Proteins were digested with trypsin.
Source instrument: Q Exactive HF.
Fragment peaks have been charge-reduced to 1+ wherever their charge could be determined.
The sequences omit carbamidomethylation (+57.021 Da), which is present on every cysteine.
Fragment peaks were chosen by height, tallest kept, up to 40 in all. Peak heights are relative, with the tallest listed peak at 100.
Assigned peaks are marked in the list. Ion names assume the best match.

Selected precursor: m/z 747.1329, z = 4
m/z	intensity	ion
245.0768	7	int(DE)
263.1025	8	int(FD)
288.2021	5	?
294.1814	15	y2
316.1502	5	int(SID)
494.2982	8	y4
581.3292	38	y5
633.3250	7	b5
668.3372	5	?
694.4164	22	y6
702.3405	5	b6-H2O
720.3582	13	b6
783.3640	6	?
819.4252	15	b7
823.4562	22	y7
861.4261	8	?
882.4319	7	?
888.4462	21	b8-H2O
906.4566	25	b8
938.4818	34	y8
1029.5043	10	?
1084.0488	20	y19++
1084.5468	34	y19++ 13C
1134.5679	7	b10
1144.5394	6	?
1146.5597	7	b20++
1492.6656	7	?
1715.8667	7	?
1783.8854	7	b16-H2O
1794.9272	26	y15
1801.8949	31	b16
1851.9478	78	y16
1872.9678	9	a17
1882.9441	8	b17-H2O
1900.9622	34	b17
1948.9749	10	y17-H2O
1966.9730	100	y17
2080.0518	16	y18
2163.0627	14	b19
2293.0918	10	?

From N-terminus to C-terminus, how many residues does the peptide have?
Residues: 26.

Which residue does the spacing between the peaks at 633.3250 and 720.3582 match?
A difference of 87.0332 is observed; it matches serine (S), residue mass 87.0320.

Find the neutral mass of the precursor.
The expression (m/z − 1.00728) × 4 evaluates to 2984.502 Da.

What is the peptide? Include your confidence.
* LKEFDSVSIDGPLRDEVFDEISSLFK, 0.99

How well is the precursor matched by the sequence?
The calculated value is m/z 747.1327, and the resulting error is +0.2 ppm.

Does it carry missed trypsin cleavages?
The sequence shows 2: after K2 and R14.

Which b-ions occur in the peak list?
b5, b6, b7, b8, b10, b16, b17, b19 and b20.

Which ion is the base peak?
The ion y17 accounts for m/z 1966.9730: the last 17 residues (DGPLRDEVFDEISSLFK), charge 1+.